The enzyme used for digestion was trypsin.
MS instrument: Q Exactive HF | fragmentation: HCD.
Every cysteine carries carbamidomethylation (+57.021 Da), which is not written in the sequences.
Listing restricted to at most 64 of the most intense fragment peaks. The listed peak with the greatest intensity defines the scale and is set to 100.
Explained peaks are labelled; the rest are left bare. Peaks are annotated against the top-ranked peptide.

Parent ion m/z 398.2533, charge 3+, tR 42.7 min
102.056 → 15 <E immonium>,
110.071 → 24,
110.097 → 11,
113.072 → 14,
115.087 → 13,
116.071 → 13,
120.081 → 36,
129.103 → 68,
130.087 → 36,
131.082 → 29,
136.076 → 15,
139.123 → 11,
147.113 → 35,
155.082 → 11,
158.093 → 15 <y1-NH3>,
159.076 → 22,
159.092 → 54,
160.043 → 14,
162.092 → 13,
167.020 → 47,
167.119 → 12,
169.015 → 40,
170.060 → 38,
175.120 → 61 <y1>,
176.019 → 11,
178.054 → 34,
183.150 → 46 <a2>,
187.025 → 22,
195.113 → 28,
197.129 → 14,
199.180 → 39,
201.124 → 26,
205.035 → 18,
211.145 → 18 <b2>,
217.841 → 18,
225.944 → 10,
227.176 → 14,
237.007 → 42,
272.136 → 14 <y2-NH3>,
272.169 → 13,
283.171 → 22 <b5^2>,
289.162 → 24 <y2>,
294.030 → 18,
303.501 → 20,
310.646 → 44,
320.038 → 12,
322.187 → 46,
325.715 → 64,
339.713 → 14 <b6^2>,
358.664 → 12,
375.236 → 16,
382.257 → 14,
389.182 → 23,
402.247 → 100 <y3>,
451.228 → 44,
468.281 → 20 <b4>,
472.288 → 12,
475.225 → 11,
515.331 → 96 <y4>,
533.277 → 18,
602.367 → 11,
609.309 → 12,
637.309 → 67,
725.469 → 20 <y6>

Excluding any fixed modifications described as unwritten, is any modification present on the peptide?
No modifications to list.

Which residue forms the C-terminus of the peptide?
Arginine, symbol R.

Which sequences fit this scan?
PLKEPLLINR
Probability correct: 99%
Other candidates: none in contention

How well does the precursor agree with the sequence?
The calculated m/z equals 398.2519; accordingly, the error equals +3.5 ppm.

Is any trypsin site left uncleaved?
1 found, after K3.